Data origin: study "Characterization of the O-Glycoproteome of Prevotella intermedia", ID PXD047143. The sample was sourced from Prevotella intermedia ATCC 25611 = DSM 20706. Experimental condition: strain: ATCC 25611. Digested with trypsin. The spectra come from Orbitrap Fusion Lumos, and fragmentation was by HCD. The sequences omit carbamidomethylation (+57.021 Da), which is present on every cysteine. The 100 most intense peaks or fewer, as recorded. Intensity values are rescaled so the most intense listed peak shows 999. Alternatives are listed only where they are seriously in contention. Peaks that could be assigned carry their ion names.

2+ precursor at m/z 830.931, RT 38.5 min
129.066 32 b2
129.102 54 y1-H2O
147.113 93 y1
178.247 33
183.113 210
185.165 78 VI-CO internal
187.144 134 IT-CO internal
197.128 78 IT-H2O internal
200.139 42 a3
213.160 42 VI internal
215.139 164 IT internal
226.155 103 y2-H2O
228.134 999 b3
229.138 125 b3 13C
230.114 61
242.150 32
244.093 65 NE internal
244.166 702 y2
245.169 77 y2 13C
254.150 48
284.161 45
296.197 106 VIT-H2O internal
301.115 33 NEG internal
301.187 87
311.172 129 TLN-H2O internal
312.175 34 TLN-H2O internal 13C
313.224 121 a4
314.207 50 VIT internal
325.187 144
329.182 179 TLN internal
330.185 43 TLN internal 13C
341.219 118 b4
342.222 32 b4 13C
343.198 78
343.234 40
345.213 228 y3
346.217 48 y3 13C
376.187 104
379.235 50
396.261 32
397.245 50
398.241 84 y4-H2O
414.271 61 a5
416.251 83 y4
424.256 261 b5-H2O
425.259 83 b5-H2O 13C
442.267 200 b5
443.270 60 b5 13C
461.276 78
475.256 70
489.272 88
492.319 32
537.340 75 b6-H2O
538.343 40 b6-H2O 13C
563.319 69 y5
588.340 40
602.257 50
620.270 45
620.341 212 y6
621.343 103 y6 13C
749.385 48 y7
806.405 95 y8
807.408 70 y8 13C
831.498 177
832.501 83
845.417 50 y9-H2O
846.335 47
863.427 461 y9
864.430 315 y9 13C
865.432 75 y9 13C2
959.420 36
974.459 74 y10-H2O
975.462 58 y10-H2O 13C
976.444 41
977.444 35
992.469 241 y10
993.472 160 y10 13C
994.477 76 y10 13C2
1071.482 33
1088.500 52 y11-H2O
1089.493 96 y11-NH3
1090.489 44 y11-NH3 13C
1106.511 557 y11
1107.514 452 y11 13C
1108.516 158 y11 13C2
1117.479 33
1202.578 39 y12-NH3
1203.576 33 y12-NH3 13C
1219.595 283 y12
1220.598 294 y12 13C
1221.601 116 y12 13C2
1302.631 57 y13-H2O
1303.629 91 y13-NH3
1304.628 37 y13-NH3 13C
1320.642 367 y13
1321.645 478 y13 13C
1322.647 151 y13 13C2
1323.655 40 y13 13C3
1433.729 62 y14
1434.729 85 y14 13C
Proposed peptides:
1) GAVITLNEGGEGFATPK: 0.99
PTMs: none | Bonds covered: 15 of 16 | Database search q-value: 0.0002 | Observed mass: 1659.847 Da